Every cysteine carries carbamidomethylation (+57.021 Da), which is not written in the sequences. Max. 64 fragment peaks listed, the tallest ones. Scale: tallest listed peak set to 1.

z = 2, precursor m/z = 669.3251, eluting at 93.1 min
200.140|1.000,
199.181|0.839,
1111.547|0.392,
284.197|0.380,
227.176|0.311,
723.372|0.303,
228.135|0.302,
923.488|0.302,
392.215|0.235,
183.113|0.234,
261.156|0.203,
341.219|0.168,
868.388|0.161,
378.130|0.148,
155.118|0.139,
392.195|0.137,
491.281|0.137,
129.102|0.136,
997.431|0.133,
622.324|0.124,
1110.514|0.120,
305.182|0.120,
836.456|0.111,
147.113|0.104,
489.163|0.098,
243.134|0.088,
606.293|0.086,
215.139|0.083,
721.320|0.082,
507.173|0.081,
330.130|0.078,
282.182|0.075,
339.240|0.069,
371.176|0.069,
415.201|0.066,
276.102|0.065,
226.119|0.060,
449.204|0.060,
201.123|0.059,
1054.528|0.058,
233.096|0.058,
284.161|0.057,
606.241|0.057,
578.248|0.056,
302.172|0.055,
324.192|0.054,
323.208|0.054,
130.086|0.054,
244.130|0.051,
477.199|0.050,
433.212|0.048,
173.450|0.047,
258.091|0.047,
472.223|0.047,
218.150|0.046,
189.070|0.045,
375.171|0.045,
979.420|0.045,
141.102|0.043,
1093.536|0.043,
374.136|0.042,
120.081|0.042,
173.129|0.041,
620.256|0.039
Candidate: NLLEFDDVMNK
Certainty: almost certain
Modified residues: none | Calculated mass: 1336.6333 Da | Precursor mass error: +1.8 ppm | Protein's organism: Fusobacterium nucleatum | Neutral mass: 1336.636 Da | Order not shown by the fragments: N1-L2, D7-V8
Fragment assignments: imm F at 120.081, y1-H2O at 129.102, y1-NH3 at 130.086, y1 at 147.113, a2 at 200.140, b2 at 228.135, y2-NH3 at 244.130, y2 at 261.156, b3-H2O at 323.208, b3-NH3 at 324.192, internal DDV at 330.130, b3 at 341.219, y3-NH3 at 375.171, internal FDD at 378.130, y3 at 392.195, internal FDDV at 477.199, internal EFDD at 507.173, y5 at 606.293, y6 at 721.320, y7 at 868.388, y8-H2O at 979.420, y8 at 997.431, y9 at 1110.514
Probable second peptide in the scan: LLGMSITMVSSAK (2+, m/z 669.36): y2 at 218.150, b2 at 227.176, b3 at 284.197, y3 at 305.182, y4 at 392.215, y5 at 491.281, y6 at 622.324, y7 at 723.372, y8 at 836.456, y9 at 923.488, y10 at 1054.528, y11 at 1111.547

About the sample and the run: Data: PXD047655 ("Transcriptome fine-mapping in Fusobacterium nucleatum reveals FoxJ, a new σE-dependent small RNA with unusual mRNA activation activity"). The sample derives from Fusobacterium nucleatum subsp. nucleatum ATCC 23726. Experimental condition: strain: ATCC 23726; material: cells; genome: NZ_CP028109.1. Protease used: trypsin. Fragment spectra were generated by HCD and measured on Orbitrap Fusion.